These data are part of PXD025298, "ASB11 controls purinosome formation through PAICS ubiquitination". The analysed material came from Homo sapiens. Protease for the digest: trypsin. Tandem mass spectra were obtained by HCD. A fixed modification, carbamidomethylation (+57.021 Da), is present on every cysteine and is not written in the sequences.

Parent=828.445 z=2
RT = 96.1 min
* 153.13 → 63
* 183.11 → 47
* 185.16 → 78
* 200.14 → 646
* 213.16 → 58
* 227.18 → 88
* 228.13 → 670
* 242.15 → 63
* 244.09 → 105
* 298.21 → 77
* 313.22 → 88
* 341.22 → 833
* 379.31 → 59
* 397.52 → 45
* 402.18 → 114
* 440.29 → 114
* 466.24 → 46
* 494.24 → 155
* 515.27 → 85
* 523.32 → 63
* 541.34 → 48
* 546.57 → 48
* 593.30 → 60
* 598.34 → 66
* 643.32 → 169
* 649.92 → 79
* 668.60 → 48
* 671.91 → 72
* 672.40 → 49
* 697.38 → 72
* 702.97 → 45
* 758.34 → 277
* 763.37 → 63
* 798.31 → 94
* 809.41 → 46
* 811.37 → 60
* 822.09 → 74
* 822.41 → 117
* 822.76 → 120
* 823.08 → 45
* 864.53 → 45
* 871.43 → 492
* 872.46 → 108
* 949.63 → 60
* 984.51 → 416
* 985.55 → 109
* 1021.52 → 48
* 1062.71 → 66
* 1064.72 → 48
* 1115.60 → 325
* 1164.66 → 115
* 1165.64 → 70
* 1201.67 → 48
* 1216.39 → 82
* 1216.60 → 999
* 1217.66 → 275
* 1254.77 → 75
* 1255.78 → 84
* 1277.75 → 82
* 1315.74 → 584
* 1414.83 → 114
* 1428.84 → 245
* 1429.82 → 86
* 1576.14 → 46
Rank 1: NLLVTMLIDQLCGR[Label:13C(6)15N(4)] (prob. 99%)
Matched intensity: 55%
Bonds covered: 11 of 13
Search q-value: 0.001
Source protein: Acetyl-CoA carboxylase 1 (ACACA, Q13085)
Residues: 1038-1051
Neutral mass: 1654.875 Da
Order taken from the database: N1-L2, G13-R14
Peak annotations: 185.16 -> internal LV-28; 200.14 -> a2; 213.16 -> internal LV; 227.18 -> internal LL; 228.13 -> b2; 242.15 -> y2; 244.09 -> internal DQ; 313.22 -> a3; 341.22 -> b3; 402.18 -> y3; 440.29 -> b4; 515.27 -> y4; 523.32 -> b5-18; 541.34 -> b5; 643.32 -> y5; 758.34 -> y6; 871.43 -> y7; 984.51 -> y8; 1216.60 -> y10